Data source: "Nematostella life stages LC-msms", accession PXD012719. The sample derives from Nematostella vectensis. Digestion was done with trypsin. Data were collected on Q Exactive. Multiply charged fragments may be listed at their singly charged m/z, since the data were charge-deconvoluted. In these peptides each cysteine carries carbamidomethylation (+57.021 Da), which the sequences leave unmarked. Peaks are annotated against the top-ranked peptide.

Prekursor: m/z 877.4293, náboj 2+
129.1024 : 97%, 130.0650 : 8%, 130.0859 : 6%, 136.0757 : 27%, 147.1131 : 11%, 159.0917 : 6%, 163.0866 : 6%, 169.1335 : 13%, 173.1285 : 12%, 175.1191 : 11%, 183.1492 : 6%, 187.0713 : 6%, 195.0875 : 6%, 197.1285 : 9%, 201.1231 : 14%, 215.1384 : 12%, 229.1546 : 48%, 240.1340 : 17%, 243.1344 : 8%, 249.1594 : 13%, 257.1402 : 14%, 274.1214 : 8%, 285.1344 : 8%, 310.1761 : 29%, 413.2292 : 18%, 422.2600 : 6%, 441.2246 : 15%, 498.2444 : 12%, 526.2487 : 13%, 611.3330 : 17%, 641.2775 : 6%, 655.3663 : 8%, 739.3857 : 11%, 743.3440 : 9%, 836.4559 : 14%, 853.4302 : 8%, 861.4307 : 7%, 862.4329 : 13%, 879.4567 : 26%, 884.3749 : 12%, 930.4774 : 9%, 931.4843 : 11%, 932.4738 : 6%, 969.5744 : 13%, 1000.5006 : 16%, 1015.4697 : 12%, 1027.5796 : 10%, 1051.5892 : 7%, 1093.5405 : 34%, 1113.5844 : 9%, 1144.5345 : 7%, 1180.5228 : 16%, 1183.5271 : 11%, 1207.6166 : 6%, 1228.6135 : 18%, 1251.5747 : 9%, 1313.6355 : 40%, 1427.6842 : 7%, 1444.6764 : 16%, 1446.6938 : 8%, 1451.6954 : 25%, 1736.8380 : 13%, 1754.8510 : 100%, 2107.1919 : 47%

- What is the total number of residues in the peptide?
  15 residues long.

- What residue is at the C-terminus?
  Tyrosine (Y).

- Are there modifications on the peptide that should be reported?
  No, none.

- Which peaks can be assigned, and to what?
  * 310.1761 = y2 +KY
* 526.2487 = y4 +SE
* 641.2775 = y5 +D
* 1015.4697 = y8 +NFL
* 1313.6355 = y11 +GIQ
* 441.2246 = b4
* 498.2444 = b5 +G
* 611.3330 = b6 +I
* 739.3857 = b7 +Q
* 853.4302 = b8 +N
* 1000.5006 = b9 +F
* 1113.5844 = b10 +L
* 1228.6135 = b11 +D
* 1444.6764 = b13 +SE
* 129.1024 = a2
* 413.2292 = a4
* 136.0757 = imm(Y)

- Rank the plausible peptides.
  GVFHGIQNFLDSEKY
Certainty: 0.99

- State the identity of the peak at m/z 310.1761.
  mz=310.1761; ion=y2; description=the last 2 residues (KY), charge 1+

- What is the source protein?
  Glutamate dehydrogenase (NEMVEDRAFT_v1g243194, A7S6F3), residues 258 to 272.

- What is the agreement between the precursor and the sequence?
  The computed m/z is 877.4308; the error is therefore -1.8 ppm.